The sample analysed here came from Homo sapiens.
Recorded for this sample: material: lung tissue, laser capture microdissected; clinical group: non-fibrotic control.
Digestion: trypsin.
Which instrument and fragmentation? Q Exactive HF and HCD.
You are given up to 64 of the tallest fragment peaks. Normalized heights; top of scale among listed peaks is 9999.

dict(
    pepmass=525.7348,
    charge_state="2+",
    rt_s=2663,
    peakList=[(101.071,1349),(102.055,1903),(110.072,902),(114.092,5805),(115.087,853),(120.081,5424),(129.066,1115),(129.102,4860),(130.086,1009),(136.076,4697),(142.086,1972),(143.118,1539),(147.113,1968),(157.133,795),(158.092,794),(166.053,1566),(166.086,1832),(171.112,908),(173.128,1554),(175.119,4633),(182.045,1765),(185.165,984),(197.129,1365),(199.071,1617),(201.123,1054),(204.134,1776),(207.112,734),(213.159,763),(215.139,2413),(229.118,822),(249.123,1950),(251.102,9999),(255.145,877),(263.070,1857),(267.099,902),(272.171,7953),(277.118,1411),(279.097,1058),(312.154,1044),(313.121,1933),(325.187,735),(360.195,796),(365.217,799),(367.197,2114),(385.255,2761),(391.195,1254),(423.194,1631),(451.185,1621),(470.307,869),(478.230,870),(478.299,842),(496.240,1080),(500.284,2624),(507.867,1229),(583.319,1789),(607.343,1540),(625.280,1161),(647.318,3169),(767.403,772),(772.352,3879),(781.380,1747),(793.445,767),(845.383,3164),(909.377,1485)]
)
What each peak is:
114.09 → a1
142.09 → b1
158.09 → y1-NH3
175.12 → y1
229.12 → a2
255.15 → y2-NH3
272.17 → y2
385.26 → y3
500.28 → y4
583.32 → y5-CH4SO
647.32 → y5
845.38 → y7-CH4SO
909.38 → y7
Peptide: [Acetyl]-VDM[Oxidation]M[Oxidation]DLPR 99%
Modified residues: acetylation on the N-terminus, oxidation on M3 and oxidation on M4
Calculated monoisotopic mass: 1049.4522 Da
Error: +2.7 ppm
Matched intensity: 30%
Bond coverage: 6 of 7
Protein match: Replication protein A 14 kDa subunit (RPA3, P35244)
Protein's organism: Homo sapiens
Neutral mass: 1049.455 Da
Residues the ladder does not order: D2-M3
Probably co-isolated: DYFEEYGK, 2+, precursor 525.72. Ions: y1 147.11, y2 204.13, b2 279.10, y3 367.20, y4 496.24, y5 625.28, y6 772.35